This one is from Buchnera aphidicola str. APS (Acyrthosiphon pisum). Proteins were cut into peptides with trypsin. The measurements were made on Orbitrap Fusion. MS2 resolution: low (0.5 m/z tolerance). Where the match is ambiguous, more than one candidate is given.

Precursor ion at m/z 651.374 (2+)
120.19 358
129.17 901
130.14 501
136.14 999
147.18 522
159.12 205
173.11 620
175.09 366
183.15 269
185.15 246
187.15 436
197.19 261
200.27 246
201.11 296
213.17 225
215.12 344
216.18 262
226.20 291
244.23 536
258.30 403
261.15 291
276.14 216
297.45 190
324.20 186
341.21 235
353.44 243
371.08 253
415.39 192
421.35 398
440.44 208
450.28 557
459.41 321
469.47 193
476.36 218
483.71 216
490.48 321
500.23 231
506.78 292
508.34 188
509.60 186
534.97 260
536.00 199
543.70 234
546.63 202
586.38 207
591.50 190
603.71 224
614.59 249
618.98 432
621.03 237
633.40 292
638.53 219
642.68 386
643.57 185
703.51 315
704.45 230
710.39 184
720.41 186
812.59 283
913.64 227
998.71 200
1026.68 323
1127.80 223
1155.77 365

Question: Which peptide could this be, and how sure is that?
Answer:
1. SIVALRGDTLEK (confidence 99%)

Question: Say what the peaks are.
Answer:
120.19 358 ?
129.17 901 y1-H2O+
130.14 501 ?
136.14 999 ?
147.18 522 y1+
159.12 205 ?
173.11 620 a2+
175.09 366 ?
183.15 269 b2-H2O+
185.15 246 ?
187.15 436 ?
197.19 261 ?
200.27 246 ?
201.11 296 b2+
213.17 225 ?
215.12 344 ?
216.18 262 ?
226.20 291 ?
244.23 536 ?
258.30 403 ?
261.15 291 ?
276.14 216 y2+
297.45 190 ?
324.20 186 ?
341.21 235 ?
353.44 243 b4-H2O+
371.08 253 ?
415.39 192 ?
421.35 398 ?
440.44 208 ?
450.28 557 ?
459.41 321 ?
469.47 193 ?
476.36 218 ?
483.71 216 ?
490.48 321 y4+
500.23 231 ?
506.78 292 ?
508.34 188 ?
509.60 186 ?
534.97 260 ?
536.00 199 ?
543.70 234 ?
546.63 202 ?
586.38 207 ?
591.50 190 ?
603.71 224 ?
614.59 249 ?
618.98 432 ?
621.03 237 ?
633.40 292 ?
638.53 219 ?
642.68 386 precursor-H2O++
643.57 185 ?
703.51 315 ?
704.45 230 ?
710.39 184 ?
720.41 186 ?
812.59 283 b8+
913.64 227 b9+
998.71 200 ?
1026.68 323 b10+
1127.80 223 ?
1155.77 365 b11+

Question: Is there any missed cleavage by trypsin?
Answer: 1 altogether: after R6.